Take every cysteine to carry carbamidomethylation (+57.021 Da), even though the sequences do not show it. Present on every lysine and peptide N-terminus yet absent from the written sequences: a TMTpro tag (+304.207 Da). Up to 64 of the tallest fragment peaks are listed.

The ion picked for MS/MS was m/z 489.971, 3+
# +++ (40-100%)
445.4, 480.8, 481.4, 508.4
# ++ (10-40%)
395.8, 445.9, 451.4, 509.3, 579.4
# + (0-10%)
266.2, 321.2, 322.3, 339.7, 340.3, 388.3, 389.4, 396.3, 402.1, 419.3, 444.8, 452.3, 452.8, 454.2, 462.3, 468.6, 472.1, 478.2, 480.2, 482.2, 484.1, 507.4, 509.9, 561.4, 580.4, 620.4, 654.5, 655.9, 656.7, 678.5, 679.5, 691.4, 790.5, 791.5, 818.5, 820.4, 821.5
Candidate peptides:
1. GSELVVAGK	50%
2. GSEIVVAGK	50%
Measured neutral mass: 1466.891 Da
Peak assignments (first sequence):
339.7  y4 2+
395.8  b5 2+
445.4  b6 2+
445.9  y6 2+
451.4  y1
452.3  y1 M+1
480.8  b7 2+
484.1  parent-H2O 3+
508.4  y2
579.4  y3
580.4  y3 M+1
678.5  y4
679.5  y4 M+1
691.4  b4
790.5  b5
791.5  b5 M+1

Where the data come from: Taxonomy: Homo sapiens. The sample: material: cultured cells; extract: OOPS interface (RNA-bound proteins); mixed conditions: mesothelioma patient-derived cell lines 7T, 8T, 13T and healthy primary control cells. Cleavage enzyme: trypsin. Setup: Orbitrap Fusion Lumos, CID. Fragment tolerance: 0.5 m/z.